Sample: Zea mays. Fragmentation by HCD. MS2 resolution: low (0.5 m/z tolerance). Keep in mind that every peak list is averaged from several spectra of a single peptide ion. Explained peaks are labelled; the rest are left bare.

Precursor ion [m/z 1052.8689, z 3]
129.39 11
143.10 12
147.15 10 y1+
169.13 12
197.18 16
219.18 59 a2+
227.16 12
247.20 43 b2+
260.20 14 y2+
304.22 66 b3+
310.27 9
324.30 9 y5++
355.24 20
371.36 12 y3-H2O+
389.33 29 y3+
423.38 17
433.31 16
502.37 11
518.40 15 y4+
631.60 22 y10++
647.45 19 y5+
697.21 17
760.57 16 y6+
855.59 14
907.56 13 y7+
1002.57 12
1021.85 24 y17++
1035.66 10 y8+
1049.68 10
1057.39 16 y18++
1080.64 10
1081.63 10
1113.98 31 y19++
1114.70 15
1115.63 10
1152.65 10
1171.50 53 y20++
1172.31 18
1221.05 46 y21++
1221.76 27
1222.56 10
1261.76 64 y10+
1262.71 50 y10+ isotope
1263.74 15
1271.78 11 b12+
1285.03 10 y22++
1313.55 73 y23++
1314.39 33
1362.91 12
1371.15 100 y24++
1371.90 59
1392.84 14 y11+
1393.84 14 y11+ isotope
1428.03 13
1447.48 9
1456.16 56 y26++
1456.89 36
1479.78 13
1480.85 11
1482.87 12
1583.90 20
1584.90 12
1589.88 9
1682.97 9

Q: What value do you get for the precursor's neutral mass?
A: 3155.585 Da, obtained as 3 × (m/z − 1.00728).

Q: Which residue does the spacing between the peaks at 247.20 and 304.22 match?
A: The residue mass of glycine (G) is 57.02, which matches the gap of 57.02.

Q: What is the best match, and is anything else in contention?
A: VFGIDGQVDLARPEAPVMPEQFIEEEIK - almost certain, 99%

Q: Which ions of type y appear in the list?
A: y1, y2, y3, y4, y5, y6, y7, y8, y10, y11, y17, y18, y19, y20, y21, y22, y23, y24 and y26.